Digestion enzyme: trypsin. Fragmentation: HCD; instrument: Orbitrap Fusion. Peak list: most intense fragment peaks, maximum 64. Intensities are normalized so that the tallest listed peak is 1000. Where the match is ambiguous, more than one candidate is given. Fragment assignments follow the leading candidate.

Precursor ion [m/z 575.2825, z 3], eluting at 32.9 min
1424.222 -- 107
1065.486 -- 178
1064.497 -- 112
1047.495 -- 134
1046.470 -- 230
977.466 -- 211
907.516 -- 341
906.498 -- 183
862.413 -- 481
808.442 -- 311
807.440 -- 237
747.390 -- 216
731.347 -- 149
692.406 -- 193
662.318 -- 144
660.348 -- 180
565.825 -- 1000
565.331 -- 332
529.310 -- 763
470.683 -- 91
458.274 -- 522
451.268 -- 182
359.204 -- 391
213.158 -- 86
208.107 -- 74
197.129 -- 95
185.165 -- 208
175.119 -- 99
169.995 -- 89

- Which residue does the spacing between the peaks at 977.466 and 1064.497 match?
  The step is 87.031; serine (S) has residue mass 87.032 and matches it.

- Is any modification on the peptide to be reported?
  No, there is none to report.

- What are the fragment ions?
  175.119: y1, 359.204: y3, 458.274: y4, 529.310: y5, 660.348: y6, 747.390: y7, 862.413: y8, 213.158: b2, 662.318: b7, 977.466: b10, 1064.497: b11, 731.347: b8-H2O, 1046.470: b11-H2O, 185.165: a2

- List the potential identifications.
    VLGDGGYSIDSMAVSPR | very high

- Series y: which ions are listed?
  y1, y3, y4, y5, y6, y7 and y8.

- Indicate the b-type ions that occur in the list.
  b2, b7, b10 and b11.

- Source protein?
  D-3-phosphoglycerate dehydrogenase (serA, A0A0D8FW32), residues 468 to 484.

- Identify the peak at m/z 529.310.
  Ion: y5. m/z: 529.310. Corresponds to the last 5 residues (AVSPR), charge 1+.